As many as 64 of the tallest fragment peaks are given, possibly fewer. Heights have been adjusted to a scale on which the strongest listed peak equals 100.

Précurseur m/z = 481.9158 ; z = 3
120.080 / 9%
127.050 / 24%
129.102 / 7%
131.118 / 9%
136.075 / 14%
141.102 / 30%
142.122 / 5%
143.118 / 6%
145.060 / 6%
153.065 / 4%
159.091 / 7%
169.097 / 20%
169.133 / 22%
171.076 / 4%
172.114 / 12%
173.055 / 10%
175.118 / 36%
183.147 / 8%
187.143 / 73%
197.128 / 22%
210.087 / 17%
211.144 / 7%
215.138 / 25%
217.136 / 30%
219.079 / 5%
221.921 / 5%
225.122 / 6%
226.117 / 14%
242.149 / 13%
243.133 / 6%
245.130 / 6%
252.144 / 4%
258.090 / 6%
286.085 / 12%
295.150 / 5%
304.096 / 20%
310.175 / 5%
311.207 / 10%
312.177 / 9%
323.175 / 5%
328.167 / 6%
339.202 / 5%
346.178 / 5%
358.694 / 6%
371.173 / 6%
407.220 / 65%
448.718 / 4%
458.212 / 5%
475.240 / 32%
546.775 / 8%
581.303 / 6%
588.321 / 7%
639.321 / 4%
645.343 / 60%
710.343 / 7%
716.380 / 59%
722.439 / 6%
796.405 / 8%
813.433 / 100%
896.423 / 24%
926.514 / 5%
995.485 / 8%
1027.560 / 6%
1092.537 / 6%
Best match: GDMITLPAGIYHR 99%
Mods: none
Monoisotopic mass: 1442.7340 Da
Mass error: -5.8 ppm
Intensity explained: 76%
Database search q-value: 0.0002
Protein: Acireductone dioxygenase (Adi1, Q99JT9)
Species: Mus musculus
Neutral mass: 1442.726 Da
Residues whose order the peaks leave open: G1-D2
Annotation: imm. Y at 136.08, int PA-CO at 141.10, a2 at 145.06, int PA at 169.10, b2 at 173.06, y1 at 175.12, int LP-CO at 183.15, int IT-CO at 187.14, int IT-H2O at 197.13, int LP at 211.14, int IT at 215.14, int MI-CO at 217.14, int PAG at 226.12, int AGI at 242.15, int MI at 245.13, b3-H2O at 286.09, y2-NH3 at 295.15, b3 at 304.10, y2 at 312.18, y5++ at 323.18, int MIT-H2O at 328.17, int LPAG at 339.20, int MIT at 346.18, y6++ at 358.69, y7++ at 407.22, y3-NH3 at 458.21, y3 at 475.24, y4 at 588.32, int PAGIYH at 639.32, y5 at 645.34, b7-H2O at 710.34, y6 at 716.38, y7-NH3 at 796.41, y7 at 813.43, y8 at 926.51, y9 at 1027.56

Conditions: The sample analysed here came from Mus musculus. Conditions of this sample: material: male germ cells; fraction: fraction 4. Peptides were produced with trypsin as the protease. The instrument in this experiment was Q Exactive HF; ions were fragmented by HCD.